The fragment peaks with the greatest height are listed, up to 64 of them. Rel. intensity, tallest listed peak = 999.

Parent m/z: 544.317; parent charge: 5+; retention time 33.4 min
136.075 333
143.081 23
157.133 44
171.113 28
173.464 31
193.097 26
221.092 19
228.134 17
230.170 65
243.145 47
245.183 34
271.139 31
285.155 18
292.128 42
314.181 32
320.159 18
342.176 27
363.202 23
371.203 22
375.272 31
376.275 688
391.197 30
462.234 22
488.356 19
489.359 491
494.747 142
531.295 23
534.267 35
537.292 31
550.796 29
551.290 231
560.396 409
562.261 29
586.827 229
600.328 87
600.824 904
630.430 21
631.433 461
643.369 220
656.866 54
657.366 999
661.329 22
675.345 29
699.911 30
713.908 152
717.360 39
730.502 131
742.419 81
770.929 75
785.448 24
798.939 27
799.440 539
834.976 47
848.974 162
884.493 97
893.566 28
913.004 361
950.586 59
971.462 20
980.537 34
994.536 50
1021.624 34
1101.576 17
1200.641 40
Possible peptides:
* (tmt)-ATEADRDLVIIGGGVAGYVAAIK(tmt), 99%
Modified residues: a TMT 6/10/11-plex tag on the N-terminus and a TMT 6/10/11-plex tag on K23 | Molecular formula: C116[13C]8H207N29[15N]2O36 | Calculated monoisotopic mass: 2716.5529 Da | Matched intensity: 85% | Bonds covered: 18 of 22 | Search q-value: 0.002 | Protein match: Dihydrolipoamide dehydrogenase (CTHT_0048590, G0SB20) | Species: Chaetomium thermophilum | Neutral mass: 2716.549 Da | Cleavage: one end was not made by the enzyme | Stretches of unproven order: A1-E3, A4-D5, R6-D7
Peak labels: 136.075 is immonium Y; 143.081 is internal AA; 171.113 is internal IG; 193.097 is internal GY-CO; 221.092 is internal GY; 228.134 is internal IGG; 230.170 is intact tag; 245.183 is y2++; 271.139 is internal GGGV; 285.155 is internal IGGG; 292.128 is internal AGY; 320.159 is internal GYV; 376.275 is y1+; 391.197 is internal VAGY; 489.359 is y2+; 494.747 is b7++; 531.295 is b3+; 551.290 is b8++; 560.396 is y3+; 600.824 is b9++; 631.433 is y4+; 657.366 is b10++; 713.908 is b11++; 717.360 is b5+; 730.502 is y5+; 742.419 is b12++; 770.929 is b13++; 799.440 is b14++; 848.974 is b15++; 884.493 is b16++; 893.566 is y6+; 913.004 is b17++; 950.586 is y7+; 971.462 is b7-NH3+; 994.536 is b18++; 1021.624 is y8+; 1101.576 is b8+; 1200.641 is b9+

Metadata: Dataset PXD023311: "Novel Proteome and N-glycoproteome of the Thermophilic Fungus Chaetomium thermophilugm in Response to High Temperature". Sample organism: Thermochaetoides thermophila. Conditions of this sample: strain: CGMCC 3.17990; material: mycelium; medium: CCM medium; time: 3 days growth; temperature: 30, 50 and 55 °C mixed in one TMT set; fraction: 11. Peptides were generated by digestion with trypsin. Recorded with HCD fragmentation (instrument: Q Exactive Plus).